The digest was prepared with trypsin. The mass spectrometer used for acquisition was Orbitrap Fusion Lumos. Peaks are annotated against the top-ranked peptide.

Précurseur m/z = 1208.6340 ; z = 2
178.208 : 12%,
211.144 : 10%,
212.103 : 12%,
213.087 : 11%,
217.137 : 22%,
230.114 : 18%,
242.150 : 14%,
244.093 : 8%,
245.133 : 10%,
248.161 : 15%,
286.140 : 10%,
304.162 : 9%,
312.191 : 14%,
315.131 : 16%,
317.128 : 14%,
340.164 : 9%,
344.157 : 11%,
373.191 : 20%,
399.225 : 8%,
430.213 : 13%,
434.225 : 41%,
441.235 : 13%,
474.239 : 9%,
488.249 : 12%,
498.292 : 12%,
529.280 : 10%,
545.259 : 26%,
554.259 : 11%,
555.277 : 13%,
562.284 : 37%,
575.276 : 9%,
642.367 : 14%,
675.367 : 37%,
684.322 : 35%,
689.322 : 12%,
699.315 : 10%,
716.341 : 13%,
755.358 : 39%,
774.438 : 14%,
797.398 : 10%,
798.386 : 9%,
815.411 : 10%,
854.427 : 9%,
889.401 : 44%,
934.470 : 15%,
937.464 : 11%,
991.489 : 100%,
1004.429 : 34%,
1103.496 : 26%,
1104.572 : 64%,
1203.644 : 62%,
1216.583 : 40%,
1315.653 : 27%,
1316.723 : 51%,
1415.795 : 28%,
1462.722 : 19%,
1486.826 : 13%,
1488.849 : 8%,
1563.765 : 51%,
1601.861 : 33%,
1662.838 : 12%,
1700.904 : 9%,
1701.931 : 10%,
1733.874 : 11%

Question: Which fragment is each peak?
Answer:
- y2, 248.161
- y4, 434.225
- y5, 562.284
- y6, 675.367
- y7, 774.438
- y8, 934.470
- y9, 991.489
- y10, 1104.572
- y11, 1203.644
- y12, 1316.723
- y13, 1415.795
- y14, 1486.826
- y15, 1601.861
- b2, 245.133
- b3, 373.191
- b4, 474.239
- b6, 716.341
- b7, 815.411
- y5-NH3, 545.259
- b6-NH3, 699.315
- b7-H2O, 797.398
- b7-NH3, 798.386
- a2, 217.137
- int(QT-H2O), 212.103
- int(QT), 230.114
- int(LQ), 242.150
- int(VDA), 286.140
- int(QGE), 315.131
- int(GC[+57.0215]V), 317.128
- int(TQN), 344.157
- int(DAVI), 399.225
- int(VIGC[+57.0215]), 430.213

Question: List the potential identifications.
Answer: MLQTQNVDAVIVIGC[+57.0215]VIQGETK
Match confidence: firm, 99%

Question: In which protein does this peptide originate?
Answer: 6,7-dimethyl-8-ribityllumazine synthase (ribH, A5FNH3), residues 75 to 96.

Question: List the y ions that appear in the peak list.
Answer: y2, y4, y5, y6, y7, y8, y9, y10, y11, y12, y13, y14 and y15.

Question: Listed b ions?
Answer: b2, b3, b4, b6 and b7.